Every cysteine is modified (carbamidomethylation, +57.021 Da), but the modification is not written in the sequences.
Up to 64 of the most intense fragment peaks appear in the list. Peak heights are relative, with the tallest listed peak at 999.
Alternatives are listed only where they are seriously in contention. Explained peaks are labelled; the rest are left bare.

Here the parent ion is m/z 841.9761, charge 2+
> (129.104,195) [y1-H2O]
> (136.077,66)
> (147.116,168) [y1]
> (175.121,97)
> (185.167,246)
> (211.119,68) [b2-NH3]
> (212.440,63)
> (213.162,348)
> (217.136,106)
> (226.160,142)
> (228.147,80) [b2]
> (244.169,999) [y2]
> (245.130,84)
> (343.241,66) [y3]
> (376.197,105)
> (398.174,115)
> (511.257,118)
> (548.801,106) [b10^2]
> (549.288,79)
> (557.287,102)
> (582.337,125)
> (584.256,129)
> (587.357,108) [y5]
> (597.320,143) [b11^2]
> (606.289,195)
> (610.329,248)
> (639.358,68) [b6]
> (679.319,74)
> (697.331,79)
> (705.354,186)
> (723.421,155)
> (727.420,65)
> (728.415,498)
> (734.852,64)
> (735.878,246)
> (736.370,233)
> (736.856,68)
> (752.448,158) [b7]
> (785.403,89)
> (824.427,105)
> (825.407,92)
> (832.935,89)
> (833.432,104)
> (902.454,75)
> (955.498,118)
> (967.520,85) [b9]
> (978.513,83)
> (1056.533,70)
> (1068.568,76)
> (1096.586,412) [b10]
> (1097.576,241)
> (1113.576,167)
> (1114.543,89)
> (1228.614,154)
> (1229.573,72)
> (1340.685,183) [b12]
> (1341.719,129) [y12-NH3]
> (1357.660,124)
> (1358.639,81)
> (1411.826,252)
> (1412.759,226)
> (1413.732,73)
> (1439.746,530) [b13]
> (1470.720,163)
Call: ARPNTVISQEPFVPK
Assignment confidence: 0.99
Error: +13.4 ppm
Explained intensity: 35%
Cleavages seen: 9 of 14
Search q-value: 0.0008
From protein: Targeting protein for Xklp2 (TPX2, Q9ULW0)
Residues: 627-641
Species: Homo sapiens
Observed mass: 1681.938 Da
Order not shown by the fragments: A1-R2, P3-V6, S8-Q9

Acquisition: This one is from Homo sapiens. Urea lysis, FASP trypsin digestion; nanoLC (EASY nLC 1200, 30 cm C18, 150 min gradient) on Q Exactive HF-X, data-dependent acquisition, HCD top 60. Recorded for this sample: strain: HK-2; material: cells. Cleavage enzyme: trypsin. Ions fragmented via HCD.